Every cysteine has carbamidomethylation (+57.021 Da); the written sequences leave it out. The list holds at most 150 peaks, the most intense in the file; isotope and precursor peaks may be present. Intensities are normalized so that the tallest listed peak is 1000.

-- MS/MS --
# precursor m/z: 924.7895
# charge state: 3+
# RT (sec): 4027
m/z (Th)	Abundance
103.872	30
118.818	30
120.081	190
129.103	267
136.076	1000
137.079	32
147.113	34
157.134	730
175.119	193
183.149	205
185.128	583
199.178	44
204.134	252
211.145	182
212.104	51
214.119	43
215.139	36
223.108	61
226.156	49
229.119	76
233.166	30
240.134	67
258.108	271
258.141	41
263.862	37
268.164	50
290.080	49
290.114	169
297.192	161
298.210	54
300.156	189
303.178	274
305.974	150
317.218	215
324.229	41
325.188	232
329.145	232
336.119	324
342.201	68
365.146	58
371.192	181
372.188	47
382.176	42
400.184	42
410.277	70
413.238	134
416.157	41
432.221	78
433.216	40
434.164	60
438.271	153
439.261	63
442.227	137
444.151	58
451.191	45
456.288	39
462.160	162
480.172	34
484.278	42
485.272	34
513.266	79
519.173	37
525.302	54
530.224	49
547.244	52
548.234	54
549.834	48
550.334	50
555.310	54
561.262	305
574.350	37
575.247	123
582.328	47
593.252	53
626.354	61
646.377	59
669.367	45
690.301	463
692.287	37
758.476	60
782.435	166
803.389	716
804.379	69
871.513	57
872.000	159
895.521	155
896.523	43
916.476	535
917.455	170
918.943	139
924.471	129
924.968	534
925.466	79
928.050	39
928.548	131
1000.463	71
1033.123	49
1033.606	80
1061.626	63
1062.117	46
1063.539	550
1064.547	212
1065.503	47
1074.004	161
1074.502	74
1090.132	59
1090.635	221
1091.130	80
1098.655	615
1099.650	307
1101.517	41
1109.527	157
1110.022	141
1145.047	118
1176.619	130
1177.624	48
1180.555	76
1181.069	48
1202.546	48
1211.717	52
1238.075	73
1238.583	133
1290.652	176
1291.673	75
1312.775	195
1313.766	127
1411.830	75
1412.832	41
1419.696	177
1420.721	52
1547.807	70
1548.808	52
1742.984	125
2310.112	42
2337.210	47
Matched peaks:
175.12	y1 +R
303.18	y2 +Q
432.22	y3 +E
561.26	y4 +E
690.30	y5 +E
803.39	y6 +L
916.48	y7 +I
1063.54	y8 +F
1176.62	y9 +L
1290.65	y10 +N
1419.70	y11 +E
1547.81	y12 +K
918.94	y14++ +CE
1000.46	y15++ +Y
1074.00	y16++ +F
1109.53	y17++ +A
1145.05	y18++ +A
1180.56	y19++ +A
1238.08	y20++ +D
185.13	b2 +AL
298.21	b3 +L
413.24	b4 +D
484.28	b5 +A
555.31	b6 +A
626.35	b7 +A
1065.50	y16-NH3++
157.13	a2
214.12	internal-AAA
229.12	internal-LD
258.11	internal-EQ
290.08	internal-CE
300.16	internal-LDA
329.15	internal-DAAA
342.20	internal-LLD
371.19	internal-LDAA
372.19	internal-KEN
382.18	internal-AFY
485.27	internal-KENL
120.08	F immonium
136.08	Y immonium
137.08	Y immonium isotope
1064.55	y8 isotope
1074.50	y16++ isotope
1110.02	y17++ isotope
1177.62	y9 isotope
1238.58	y20++ isotope
1548.81	y12 isotope
Ranked matches:
1. ALLDAAAFYCEKENLFILEEEQR [99%]
Mods: only the fixed ones; Molecular formula: C124H190N30O40S; Calculated monoisotopic mass: 2771.3476 Da; Mass error: -0.3 ppm; Bonds covered: 20 of 22; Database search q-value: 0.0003; Source protein: Formimidoyltransferase-cyclodeaminase (FTCD, O95954); Residues: 277-299; Measured neutral mass: 2771.347 Da; Order taken from the database: A1-L2, C10-E11

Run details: The sample comes from Homo sapiens. Experimental condition: run type: fraction series; material: kidney cortex biopsy, pooled; fraction: gel slice 12. Digestion protease: trypsin. Mass spectrometer used: Q Exactive HF.